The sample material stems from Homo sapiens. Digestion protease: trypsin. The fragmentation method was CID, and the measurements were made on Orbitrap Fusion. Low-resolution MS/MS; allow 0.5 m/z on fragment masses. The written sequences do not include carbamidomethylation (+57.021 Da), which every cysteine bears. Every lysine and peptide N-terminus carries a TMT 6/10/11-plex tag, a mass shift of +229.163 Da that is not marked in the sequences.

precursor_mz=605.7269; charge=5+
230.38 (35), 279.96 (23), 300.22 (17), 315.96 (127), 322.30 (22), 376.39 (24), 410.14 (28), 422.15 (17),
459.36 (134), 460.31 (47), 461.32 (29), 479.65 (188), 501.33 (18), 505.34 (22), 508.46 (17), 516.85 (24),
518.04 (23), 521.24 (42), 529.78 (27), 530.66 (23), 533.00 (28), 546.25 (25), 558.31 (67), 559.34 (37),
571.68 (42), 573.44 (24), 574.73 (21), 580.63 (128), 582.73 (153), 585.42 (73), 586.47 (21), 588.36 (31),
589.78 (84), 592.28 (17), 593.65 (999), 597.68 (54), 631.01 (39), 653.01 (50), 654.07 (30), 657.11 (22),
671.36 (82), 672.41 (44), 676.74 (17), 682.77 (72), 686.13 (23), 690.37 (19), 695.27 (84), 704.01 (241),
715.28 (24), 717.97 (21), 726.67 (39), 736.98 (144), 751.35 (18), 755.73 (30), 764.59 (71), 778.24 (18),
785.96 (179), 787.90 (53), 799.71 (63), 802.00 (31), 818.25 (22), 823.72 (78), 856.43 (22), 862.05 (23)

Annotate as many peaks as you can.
[(322.30, "y2 +FR"), (558.31, "y4 +VH"), (671.36, "y5 +L"), (315.96, "b3^2 +RED"), (479.65, "b6^2 +IVD"), (459.36, "y3 or y7^2"), (672.41, "y5 iso1")]

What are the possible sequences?
REDIVDTM[Oxidation]VFKPSDVM[Oxidation]LVHFR
ID confidence: near certain, 99%